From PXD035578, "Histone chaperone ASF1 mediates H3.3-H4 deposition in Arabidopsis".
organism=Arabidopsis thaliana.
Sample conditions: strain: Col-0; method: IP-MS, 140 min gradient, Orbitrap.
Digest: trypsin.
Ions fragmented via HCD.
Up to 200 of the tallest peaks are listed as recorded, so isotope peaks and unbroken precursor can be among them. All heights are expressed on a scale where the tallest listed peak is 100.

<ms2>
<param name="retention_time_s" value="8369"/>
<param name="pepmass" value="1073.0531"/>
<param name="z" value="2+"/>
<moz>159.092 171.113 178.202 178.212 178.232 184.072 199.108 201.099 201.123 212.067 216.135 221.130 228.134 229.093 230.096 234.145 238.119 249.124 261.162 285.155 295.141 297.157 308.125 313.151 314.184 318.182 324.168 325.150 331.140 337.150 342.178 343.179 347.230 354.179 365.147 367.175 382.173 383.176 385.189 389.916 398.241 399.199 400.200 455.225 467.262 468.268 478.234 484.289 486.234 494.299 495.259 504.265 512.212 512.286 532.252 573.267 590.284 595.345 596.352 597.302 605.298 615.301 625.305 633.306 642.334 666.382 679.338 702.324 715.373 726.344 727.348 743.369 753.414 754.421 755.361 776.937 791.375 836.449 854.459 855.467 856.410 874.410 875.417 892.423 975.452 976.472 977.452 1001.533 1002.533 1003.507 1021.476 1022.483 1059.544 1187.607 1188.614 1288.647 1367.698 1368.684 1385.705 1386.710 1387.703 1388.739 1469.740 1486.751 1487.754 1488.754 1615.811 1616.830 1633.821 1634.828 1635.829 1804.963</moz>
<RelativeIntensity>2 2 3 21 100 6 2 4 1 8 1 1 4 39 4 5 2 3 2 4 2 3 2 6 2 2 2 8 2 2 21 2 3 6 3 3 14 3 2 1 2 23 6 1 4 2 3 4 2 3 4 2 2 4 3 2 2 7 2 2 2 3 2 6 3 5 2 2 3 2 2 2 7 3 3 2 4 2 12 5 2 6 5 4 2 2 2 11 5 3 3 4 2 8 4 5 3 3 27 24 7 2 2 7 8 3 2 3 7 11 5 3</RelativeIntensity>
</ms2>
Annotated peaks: 234.145 -> y2 +SK; 347.230 -> y3 +L; 494.299 -> y4 +F; 595.345 -> y5 +T; 666.382 -> y6 +A; 753.414 -> y7 +S; 854.459 -> y8 +T; 1001.533 -> y9 +F; 1187.607 -> y10 +W; 1288.647 -> y11 +T; 1385.705 -> y12 +P; 1486.751 -> y13 +T; 1633.821 -> y14 +F; 229.093 -> b2 +NN; 342.178 -> b3 +L; 399.199 -> b4 +G; 512.286 -> b5 +I; 216.135 -> y2-H2O; 836.449 -> y8-H2O; 1367.698 -> y12-H2O; 1368.684 -> y12-NH3; 1469.740 -> y13-NH3; 1615.811 -> y14-H2O; 212.067 -> b2-NH3; 324.168 -> b3-H2O; 325.150 -> b3-NH3; 382.173 -> b4-NH3; 495.259 -> b5-NH3; 642.334 -> b6-NH3; 743.369 -> b7-NH3; 201.099 -> a2; 314.184 -> a3; 484.289 -> a5; 171.113 -> int LG; 199.108 -> int TP; 201.123 -> int LS; 221.130 -> int FT-CO; 228.134 -> int NL; 249.124 -> int FT; 261.162 -> int IF; 285.155 -> int NLG; 318.182 -> int GIF; 367.175 -> int PTW-H2O; 385.189 -> int PTW; 398.241 -> int NLGI; 486.234 -> int TPTW; 532.252 -> int PTWF; 633.306 -> int PTWFT; 159.092 -> imm. W; 230.096 -> b2 13C; 343.179 -> b3 13C; 383.176 -> b4-NH3 13C; 400.200 -> b4 13C; 596.352 -> y5 13C; 754.421 -> y7 13C; 855.467 -> y8 13C; 1002.533 -> y9 13C; 1188.614 -> y10 13C; 1386.710 -> y12 13C; 1387.703 -> y12 13C2; 1487.754 -> y13 13C; 1488.754 -> y13 13C2; 1634.828 -> y14 13C; 1635.829 -> y14 13C2
Peptide matches:
* NNLGIFTPTWFTSATFLSK (0.99)
Theoretical neutral mass: 2144.0942 Da; Precursor mass error: -1.2 ppm; Cleavages seen: 16 of 18; Precursor neutral mass: 2144.092 Da; Residues whose order the peaks leave open: S18-K19